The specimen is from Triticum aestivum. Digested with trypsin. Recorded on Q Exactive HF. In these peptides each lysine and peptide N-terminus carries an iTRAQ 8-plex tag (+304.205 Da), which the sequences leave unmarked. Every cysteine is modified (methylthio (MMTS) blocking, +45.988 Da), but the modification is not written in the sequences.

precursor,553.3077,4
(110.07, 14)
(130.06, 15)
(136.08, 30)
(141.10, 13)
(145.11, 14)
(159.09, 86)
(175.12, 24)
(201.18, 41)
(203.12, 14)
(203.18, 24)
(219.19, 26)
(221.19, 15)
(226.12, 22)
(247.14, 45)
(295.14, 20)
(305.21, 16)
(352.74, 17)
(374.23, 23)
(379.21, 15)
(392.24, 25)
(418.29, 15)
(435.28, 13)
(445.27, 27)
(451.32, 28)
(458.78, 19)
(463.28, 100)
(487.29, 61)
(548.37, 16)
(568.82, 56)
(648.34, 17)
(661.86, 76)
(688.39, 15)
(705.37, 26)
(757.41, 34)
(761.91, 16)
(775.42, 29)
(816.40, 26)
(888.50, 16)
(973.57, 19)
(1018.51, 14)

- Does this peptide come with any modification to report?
  No, none.

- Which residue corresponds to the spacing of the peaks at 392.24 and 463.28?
  The residue matching the gap of 71.04 is alanine (A), residue mass 71.04.

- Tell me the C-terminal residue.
  The residue is lysine (K).

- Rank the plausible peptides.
  SAPQSIWYGPDRPK (0.99)

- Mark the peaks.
  imm. Y = 136.08; imm. W = 159.09; internal-PQ = 226.12; cleaved tag = 305.21; y3^2 = 352.74; b1 = 392.24; a2 = 435.28; b2-H2O = 445.27; y1 = 451.32; y5^2 = 458.78; b2 = 463.28; y6^2 = 487.29; y2 = 548.37; y7^2 = 568.82; y8^2 = 661.86; b4 = 688.39; b5-H2O = 757.41; y10^2 = 761.91; b5 = 775.42; b6 = 888.50; y6 = 973.57

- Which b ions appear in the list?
  b1, b2, b4, b5 and b6.

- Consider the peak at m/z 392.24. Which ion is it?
  The signal at m/z 392.24 corresponds to b1, namely the first residue (S), charge 1+.

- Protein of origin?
  Chlorophyll a-b binding protein, chloroplastic (LOC123104562, W5F8Z5), residues 41 to 54; it is shared, with other genes numbering 3.